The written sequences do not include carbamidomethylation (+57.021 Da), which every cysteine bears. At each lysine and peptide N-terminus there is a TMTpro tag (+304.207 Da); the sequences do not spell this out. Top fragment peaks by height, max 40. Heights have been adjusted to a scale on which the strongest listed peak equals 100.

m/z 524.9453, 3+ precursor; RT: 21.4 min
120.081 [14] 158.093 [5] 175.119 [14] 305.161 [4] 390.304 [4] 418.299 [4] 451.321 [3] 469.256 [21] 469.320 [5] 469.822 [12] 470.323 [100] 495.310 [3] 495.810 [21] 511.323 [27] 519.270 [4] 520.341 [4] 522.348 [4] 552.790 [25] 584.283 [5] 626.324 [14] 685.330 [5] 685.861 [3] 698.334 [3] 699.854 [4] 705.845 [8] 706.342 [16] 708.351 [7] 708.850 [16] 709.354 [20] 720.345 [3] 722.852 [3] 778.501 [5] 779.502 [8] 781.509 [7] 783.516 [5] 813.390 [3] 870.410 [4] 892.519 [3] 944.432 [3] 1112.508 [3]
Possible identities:
1. RQNGQTDFFR | near certain
Chemical formula: C62[13C]7H106N20[15N]2O20 | Mass error: +0.7 ppm | Explained intensity: 29% | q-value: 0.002 | Protein: Tenascin-R (Tnr, Q8BYI9) | Protein positions: 1183-1192 | Protein's organism: Mus musculus | Residues the ladder does not order: Q2-N3
Fragment assignments:
- 120.08: imm F
- 158.09: y1-NH3
- 175.12: y1
- 305.16: y2-NH3
- 469.26: y3
- 519.27: parent-NH3+++
- 552.79: b7++
- 584.28: y4
- 626.32: b8++
- 685.33: y5
- 699.85: b9++
- 813.39: y6
- 870.41: y7
- 1112.51: y9

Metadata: This sample is of Mus musculus origin. Sample conditions: extract: streptavidin-enriched biotinylated proteins; fraction: fraction 9. Digest: trypsin. MS/MS fragmentation: HCD.